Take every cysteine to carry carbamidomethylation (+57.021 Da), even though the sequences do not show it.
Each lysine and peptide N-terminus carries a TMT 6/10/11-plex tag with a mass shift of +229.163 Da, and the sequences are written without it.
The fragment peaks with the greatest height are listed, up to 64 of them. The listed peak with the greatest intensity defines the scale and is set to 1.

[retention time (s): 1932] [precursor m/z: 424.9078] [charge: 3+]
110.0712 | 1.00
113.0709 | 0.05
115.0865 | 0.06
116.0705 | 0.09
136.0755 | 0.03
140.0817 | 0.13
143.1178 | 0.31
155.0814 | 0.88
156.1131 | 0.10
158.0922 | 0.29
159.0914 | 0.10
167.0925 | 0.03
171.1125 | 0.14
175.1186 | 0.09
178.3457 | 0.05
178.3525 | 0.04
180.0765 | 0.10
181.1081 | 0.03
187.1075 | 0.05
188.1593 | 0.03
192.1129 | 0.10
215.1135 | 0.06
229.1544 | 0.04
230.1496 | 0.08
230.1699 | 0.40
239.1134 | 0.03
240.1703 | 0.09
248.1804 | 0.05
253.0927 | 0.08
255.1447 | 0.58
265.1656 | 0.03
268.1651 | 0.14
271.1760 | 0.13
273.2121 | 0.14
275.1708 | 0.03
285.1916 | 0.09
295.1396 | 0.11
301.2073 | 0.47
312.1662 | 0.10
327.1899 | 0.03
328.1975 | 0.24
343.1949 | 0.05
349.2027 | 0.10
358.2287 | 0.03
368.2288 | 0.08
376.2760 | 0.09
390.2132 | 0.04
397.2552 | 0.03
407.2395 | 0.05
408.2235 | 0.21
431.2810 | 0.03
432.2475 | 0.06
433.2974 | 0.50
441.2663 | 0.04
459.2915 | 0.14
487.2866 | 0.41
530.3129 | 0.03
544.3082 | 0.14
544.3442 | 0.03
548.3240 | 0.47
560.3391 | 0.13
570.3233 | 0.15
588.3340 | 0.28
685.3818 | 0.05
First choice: AWTHDGK
Estimated confidence: very strong
Modifications: only the fixed ones; Elemental formula: C52[13C]8H91N13[15N]2O15; Theoretical neutral mass: 1271.7028 Da; Error: -1.0 ppm; Explained intensity: 46%; Backbone bonds with an ion: 6 of 6; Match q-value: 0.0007; Observed mass: 1271.702 Da; Termini: one end was not made by the enzyme; Stretches of unproven order: none
Identified fragments:
Imm-H	110.0712
Imm-W	159.0914
tag ion	230.1699
internal TH	239.1134
internal HD	253.0927
a1	273.2121
b1	301.2073
y4²⁺	343.1949
y1	376.2760
y2	433.2974
a2	459.2915
b2	487.2866
y3-H2O	530.3129
y3	548.3240
a3	560.3391
b3-H2O	570.3233
b3	588.3340
y4	685.3818

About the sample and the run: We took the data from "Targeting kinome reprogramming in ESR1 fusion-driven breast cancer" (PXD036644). Species in the dataset: Homo sapiens and Mus musculus. Sample details: material: patient-derived xenograft tumor; clinical group: ER-positive breast cancer; fraction: 04. Enzyme used for proteolysis: trypsin. The instrument in this experiment was LTQ Orbitrap; ions were fragmented by HCD.